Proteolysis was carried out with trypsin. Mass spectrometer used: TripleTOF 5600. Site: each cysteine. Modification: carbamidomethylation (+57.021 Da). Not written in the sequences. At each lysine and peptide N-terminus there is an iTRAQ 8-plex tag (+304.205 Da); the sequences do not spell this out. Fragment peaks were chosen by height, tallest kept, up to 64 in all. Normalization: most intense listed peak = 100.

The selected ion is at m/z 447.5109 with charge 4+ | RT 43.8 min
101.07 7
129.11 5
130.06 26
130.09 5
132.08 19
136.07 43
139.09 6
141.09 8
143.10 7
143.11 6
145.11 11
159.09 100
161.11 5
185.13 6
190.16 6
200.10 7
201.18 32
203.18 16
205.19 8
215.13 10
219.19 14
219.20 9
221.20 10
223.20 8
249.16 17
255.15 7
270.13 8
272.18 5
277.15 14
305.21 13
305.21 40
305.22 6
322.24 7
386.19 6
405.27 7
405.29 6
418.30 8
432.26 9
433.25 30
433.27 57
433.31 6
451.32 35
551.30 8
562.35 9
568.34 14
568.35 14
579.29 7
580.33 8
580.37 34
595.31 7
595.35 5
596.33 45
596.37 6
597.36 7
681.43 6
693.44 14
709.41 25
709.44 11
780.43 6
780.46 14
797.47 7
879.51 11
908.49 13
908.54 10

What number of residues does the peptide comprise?
9 residues in total.

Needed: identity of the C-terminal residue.
That is lysine (K).

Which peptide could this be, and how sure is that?
QYLAQWLEK
Estimated probability: 99%

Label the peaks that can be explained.
* 101.07 = imm Q
* 136.07 = imm Y
* 159.09 = imm W
* 305.21 = whole tag
* 433.27 = b(1)
* 451.32 = y(1)
* 562.35 = y(2)-H2O
* 568.34 = a(2)
* 580.37 = y(2)
* 596.33 = b(2)
* 681.43 = a(3)
* 693.44 = y(3)
* 709.41 = b(3)
* 780.46 = b(4)
* 879.51 = y(4)

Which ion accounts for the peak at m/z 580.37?
m/z 580.37: y(2), the last 2 residues (EK), charge 1+.

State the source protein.
Signal transducer and activator of transcription (STAT1, A0ABI7ZKF4), residues 167 to 175.

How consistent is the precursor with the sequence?
Taking 447.5132 as the calculated m/z, the error equals -5.2 ppm.

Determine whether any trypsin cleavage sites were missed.
No.